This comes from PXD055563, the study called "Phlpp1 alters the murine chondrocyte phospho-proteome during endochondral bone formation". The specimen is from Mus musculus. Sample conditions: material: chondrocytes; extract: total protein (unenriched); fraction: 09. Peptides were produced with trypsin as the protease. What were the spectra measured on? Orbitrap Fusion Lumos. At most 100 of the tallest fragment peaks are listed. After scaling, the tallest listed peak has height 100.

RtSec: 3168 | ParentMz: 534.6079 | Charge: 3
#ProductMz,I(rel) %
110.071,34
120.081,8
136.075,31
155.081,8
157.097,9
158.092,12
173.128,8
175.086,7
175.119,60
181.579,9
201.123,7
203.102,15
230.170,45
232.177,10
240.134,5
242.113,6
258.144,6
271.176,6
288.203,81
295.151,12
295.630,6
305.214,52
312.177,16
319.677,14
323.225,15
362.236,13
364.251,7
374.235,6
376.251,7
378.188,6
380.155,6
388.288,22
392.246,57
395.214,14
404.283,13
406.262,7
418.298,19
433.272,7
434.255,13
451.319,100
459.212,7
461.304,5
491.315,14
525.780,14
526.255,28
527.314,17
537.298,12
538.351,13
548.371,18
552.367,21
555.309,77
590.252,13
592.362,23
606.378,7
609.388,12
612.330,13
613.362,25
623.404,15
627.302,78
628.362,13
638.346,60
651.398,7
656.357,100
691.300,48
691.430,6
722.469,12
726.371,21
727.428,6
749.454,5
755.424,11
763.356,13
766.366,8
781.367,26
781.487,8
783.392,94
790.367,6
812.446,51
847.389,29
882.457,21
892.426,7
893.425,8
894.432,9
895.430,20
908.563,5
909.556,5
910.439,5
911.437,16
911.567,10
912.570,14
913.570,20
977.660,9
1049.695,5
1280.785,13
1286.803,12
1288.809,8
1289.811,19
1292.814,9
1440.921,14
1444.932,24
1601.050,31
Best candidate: (+304.21)-SYTVGVTMM(+15.99)HR
Conf.: 95%
Modifications: a TMTpro tag on the N-terminus and oxidation on M9; Theoretical neutral mass: 1600.8026 Da; Mass error: -0.5 ppm; Backbone bonds with an ion: 10 of 10; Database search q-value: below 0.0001; Source protein: Serpin H1 (Serpinh1, P19324); Species: Mus musculus
Annotation: 656.357 = b3, 783.392 = y7-CH4SO, 627.302 = y5-CH4SO, 555.309 = b2, 638.346 = b3-H2O, 175.119 = y1, 392.246 = b1, 305.214 = cleaved tag, 812.446 = b5, 691.300 = y5, 110.071 = immonium H, 136.075 = immonium Y, 847.389 = y7, 526.255 = y4-CH4SO, 882.457 = y8-CH4SO, 726.371 = y6-CH4SO, 527.314 = a2, 312.177 = y2, 395.214 = y3-CH4SO, 590.252 = y4, 628.362 = a3, 537.298 = b2-H2O, 158.092 = y1-NH3, 295.151 = y2-NH3, 755.424 = b4, 459.212 = y3, 364.251 = a1, 727.428 = a4, 258.144 = TVG internal, 295.630 = y4^2, 790.367 = y6, 240.134 = TVG-H2O internal